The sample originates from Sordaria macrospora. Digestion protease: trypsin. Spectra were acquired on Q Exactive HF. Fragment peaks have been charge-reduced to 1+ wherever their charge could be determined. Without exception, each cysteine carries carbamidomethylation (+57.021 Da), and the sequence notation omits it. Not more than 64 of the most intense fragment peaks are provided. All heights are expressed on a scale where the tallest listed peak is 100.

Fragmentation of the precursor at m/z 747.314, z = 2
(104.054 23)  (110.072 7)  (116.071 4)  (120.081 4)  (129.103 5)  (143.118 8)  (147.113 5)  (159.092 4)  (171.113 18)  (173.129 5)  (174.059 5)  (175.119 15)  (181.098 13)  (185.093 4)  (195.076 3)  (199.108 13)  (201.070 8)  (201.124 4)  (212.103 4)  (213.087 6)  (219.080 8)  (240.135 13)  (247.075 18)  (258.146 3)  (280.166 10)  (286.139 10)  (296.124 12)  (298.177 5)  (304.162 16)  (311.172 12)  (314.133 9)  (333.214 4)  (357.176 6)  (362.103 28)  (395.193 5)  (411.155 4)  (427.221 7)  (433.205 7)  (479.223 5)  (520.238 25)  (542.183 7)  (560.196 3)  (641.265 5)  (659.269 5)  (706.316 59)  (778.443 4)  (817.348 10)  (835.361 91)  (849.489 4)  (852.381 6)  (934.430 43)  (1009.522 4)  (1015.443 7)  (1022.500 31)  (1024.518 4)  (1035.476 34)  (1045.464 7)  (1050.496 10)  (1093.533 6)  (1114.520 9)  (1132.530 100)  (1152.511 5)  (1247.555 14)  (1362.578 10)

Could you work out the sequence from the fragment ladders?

The precursor's neutral mass is 1492.613 Da, given m/z 747.314 and charge 2+.

y fragments, read from the C-terminus, starting with one water and one proton (19.018):
y1 175.119: +156.101 = R
y2 304.162: +129.043 = E
y3 433.205: +129.043 = E
y4 520.238: +87.033 = S
y5 706.316: +186.078 = W
y6 835.361: +129.045 = E
y7 934.430: +99.069 = V
y8 1035.476: +101.046 = T
y9 1132.530: +97.054 = P
y10 1247.555: +115.025 = D
y11 1362.578: +115.023 = D
Mass difference, last y ion to MH+: 131.04 = M

We read the b series from the N-terminus, starting from a proton (1.007):
b2 247.075: +246.068 = a gap that fits D + M (order open)
b3 362.103: +115.028 = D
b ion 659.269: +297.166 = residues not identified by this step

Match = MDDPTVEWSEER, mass (calc.) = 1492.614 Da.

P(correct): 99%
Labelled peaks: 175.119 (y1), 304.162 (y2), 433.205 (y3), 520.238 (y4), 706.316 (y5), 835.361 (y6), 934.430 (y7), 1035.476 (y8), 1132.530 (y9), 1247.555 (y10), 1362.578 (y11), 247.075 (b2), 362.103 (b3), 659.269 (b6), 817.348 (y6-H2O), 1114.520 (y9-H2O), 641.265 (b6-H2O), 219.080 (a2), 171.113 (PT-CO internal), 173.129 (TV-CO internal), 181.098 (PT-H2O internal), 185.093 (DP-CO internal), 199.108 (PT internal), 201.124 (TV internal), 213.087 (DP internal), 280.166 (PTV-H2O internal), 296.124 (DPT-H2O internal), 298.177 (PTV internal), 314.133 (DPT internal), 427.221 (PTVE internal), 104.054 (immonium M), 159.092 (immonium W)